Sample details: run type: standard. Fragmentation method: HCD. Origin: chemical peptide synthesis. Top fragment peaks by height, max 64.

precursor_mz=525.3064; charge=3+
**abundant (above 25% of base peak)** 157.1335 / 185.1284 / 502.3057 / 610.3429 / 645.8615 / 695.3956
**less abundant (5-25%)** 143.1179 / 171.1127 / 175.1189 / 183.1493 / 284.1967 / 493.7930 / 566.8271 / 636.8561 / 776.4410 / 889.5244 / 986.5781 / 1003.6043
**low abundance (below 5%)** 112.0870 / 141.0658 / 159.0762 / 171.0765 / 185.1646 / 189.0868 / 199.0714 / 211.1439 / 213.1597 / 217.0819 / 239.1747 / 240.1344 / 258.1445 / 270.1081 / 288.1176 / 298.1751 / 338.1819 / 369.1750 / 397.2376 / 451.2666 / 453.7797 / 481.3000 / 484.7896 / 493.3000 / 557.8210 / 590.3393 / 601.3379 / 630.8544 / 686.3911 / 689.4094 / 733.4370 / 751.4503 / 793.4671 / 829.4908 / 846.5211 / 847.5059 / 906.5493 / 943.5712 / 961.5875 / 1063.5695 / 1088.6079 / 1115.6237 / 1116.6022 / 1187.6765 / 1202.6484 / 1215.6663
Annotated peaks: 175.1189: y1, 338.1819: y2, 451.2666: y3, 793.4671: y6, 397.2376: y6++, 906.5493: y7, 453.7797: y7++, 1003.6043: y8, 502.3057: y8++, 566.8271: y9++, 610.3429: y10++, 645.8615: y11++, 695.3956: y12++, 185.1284: b2, 284.1967: b3, 590.3393: y4-NH3, 689.4094: y5-NH3, 776.4410: y6-NH3, 889.5244: y7-NH3, 986.5781: y8-NH3, 493.3000: y8-H2O++, 493.7930: y8-NH3++, 1115.6237: y9-NH3, 557.8210: y9-H2O++, 1202.6484: y10-NH3, 601.3379: y10-H2O++, 636.8561: y11-H2O++, 686.3911: y12-H2O++, 157.1335: a2, 141.0658: AS-H2O internal, 143.1179: VA-CO internal, 159.0762: AS internal, 171.1127: VA internal, 183.1493: PL-CO internal, 185.1646: LV-CO internal, 189.0868: SE-CO internal, 199.0714: SE-H2O internal, 211.1439: PL internal, 213.1597: LV internal, 217.0819: SE internal, 240.1344: VAS-H2O internal, 258.1445: VAS internal, 270.1081: ASE-H2O internal, 288.1176: ASE internal, 298.1751: PLS internal, 112.0870: Imm-R-NH3
Peptide call: ALVASEPLSVRLYR
P(correct): 99%
Molecular formula: C71H120N20O20; Theoretical neutral mass: 1572.8988 Da; Matched intensity: 95%; Cleavages seen: 10 of 13; Neutral mass: 1572.897 Da